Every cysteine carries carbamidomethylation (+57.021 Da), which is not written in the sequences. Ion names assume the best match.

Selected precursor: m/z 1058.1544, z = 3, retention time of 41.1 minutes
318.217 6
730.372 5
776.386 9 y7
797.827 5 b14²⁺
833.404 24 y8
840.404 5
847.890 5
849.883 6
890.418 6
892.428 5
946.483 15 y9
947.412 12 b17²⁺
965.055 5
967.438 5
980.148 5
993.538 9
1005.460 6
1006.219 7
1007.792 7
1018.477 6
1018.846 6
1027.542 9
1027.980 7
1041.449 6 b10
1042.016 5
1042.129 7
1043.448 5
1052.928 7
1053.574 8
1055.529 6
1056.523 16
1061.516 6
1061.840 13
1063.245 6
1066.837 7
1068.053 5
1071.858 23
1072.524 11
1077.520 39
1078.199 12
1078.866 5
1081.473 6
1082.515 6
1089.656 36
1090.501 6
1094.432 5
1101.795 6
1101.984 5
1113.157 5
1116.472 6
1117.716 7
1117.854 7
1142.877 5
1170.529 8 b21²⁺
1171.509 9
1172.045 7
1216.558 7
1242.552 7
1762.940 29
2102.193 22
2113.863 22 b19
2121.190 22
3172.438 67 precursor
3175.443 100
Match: MGIHGNATCVM(ox)QYDEAVGYLIGEENSGLK, 85%
Modified residues: oxidation on M11; Elemental formula: C134H210N36O47S3; Precursor mass error: +3.2 ppm; Share of listed intensity explained: 22%; Cleavages seen: 7 of 28; Species: Caulobacter vibrioides; Observed mass: 3171.441 Da

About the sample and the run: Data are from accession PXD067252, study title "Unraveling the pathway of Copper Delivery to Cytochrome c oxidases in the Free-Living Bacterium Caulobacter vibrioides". Sample origin: Caulobacter vibrioides NA1000. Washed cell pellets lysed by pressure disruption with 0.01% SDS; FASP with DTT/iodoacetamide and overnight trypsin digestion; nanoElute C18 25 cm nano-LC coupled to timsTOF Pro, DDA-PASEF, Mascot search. Enzyme: trypsin. Run on timsTOF Pro.